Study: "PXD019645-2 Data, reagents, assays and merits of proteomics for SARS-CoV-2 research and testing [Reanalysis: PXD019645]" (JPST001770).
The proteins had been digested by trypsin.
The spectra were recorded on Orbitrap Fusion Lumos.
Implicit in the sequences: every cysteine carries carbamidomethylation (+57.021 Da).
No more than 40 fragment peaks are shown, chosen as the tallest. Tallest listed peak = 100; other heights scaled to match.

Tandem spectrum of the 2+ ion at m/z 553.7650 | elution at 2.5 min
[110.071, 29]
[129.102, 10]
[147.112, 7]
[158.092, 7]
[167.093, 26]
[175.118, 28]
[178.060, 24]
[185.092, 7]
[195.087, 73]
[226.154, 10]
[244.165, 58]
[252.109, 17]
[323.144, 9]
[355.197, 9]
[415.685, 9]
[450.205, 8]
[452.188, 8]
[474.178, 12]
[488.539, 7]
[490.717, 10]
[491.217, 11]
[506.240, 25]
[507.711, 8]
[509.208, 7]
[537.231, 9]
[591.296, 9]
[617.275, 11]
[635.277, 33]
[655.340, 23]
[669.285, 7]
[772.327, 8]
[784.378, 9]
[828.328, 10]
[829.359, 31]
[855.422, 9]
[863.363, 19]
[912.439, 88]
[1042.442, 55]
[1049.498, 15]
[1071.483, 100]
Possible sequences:
1. GHGAEGPQEPK (firm, 99%)
Modified residues: none
Chemical formula: C46H71N15O17
Calculated monoisotopic mass: 1105.5152 Da
Precursor mass error: +0.2 ppm
Matched intensity: 50%
Bond coverage: 8 of 10
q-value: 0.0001
Measured neutral mass: 1105.515 Da
Peak labels:
[110.071, 29] (immonium H)
[129.102, 10] (y1-H2O)
[147.112, 7] (y1)
[158.092, 7] (?)
[167.093, 26] (a2)
[175.118, 28] (?)
[178.060, 24] (?)
[185.092, 7] (?)
[195.087, 73] (b2)
[226.154, 10] (y2-H2O)
[244.165, 58] (y2)
[252.109, 17] (b3)
[323.144, 9] (b4)
[355.197, 9] (y3-H2O)
[415.685, 9] (?)
[450.205, 8] (?)
[452.188, 8] (b5)
[474.178, 12] (?)
[488.539, 7] (?)
[490.717, 10] (?)
[491.217, 11] (?)
[506.240, 25] (?)
[507.711, 8] (?)
[509.208, 7] (b6)
[537.231, 9] (?)
[591.296, 9] (?)
[617.275, 11] (?)
[635.277, 33] (?)
[655.340, 23] (y6)
[669.285, 7] (?)
[772.327, 8] (?)
[784.378, 9] (y7)
[828.328, 10] (?)
[829.359, 31] (?)
[855.422, 9] (y8)
[863.363, 19] (b9)
[912.439, 88] (y9)
[1042.442, 55] (?)
[1049.498, 15] (y10)
[1071.483, 100] (?)